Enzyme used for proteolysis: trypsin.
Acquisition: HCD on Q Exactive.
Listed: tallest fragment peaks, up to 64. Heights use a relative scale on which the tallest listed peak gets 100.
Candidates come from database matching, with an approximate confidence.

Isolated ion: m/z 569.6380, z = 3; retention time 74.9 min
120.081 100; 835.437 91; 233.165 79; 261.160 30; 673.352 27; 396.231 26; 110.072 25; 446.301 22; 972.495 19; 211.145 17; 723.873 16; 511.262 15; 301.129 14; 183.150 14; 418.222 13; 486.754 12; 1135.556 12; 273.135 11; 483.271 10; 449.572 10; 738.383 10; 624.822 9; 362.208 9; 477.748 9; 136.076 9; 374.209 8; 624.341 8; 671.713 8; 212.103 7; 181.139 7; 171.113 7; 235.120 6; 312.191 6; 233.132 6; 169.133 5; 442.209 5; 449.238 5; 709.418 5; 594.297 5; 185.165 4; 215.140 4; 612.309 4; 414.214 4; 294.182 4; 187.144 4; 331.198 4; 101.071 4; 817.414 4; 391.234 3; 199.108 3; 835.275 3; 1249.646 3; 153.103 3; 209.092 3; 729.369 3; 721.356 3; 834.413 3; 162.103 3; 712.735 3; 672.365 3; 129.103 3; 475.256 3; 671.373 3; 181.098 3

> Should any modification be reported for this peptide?
Affirmative: a heavy SILAC label on R15.

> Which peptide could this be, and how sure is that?
FLTPIYHPNIDSAGR[Label:13C(6)] (secure)

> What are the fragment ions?
imm. F at 120.081 | y8 at 835.437 | a2 at 233.165 | b2 at 261.160 | y12 2+ at 673.352 | y4 at 396.231 | imm. H at 110.072 | y9 at 972.495 | int. PI at 211.145 | y13 2+ at 723.873 | y5 at 511.262 | int. YH at 301.129 | int. PI-CO at 183.150 | y8 2+ at 418.222 | y9 2+ at 486.754 | y10 at 1135.556 | int. YH-CO at 273.135 | y7 at 738.383 | y11 2+ at 624.822 | b3 at 362.208 | y9-H2O 2+ at 477.748 | imm. Y at 136.076 | int. PIY at 374.209 | y6 at 624.341 | int. PN at 212.103 | y1 at 181.139 | int. TP-CO at 171.113 | int. HP at 235.120 | int. LTP at 312.191 | y12 3+ at 449.238 | int. LT at 215.140 | int. IYH at 414.214 | int. LTP-H2O at 294.182 | int. LT-CO at 187.144 | int. TP at 199.108 | y7-NH3 at 721.356 | int. TPIY at 475.256 | int. TP-H2O at 181.098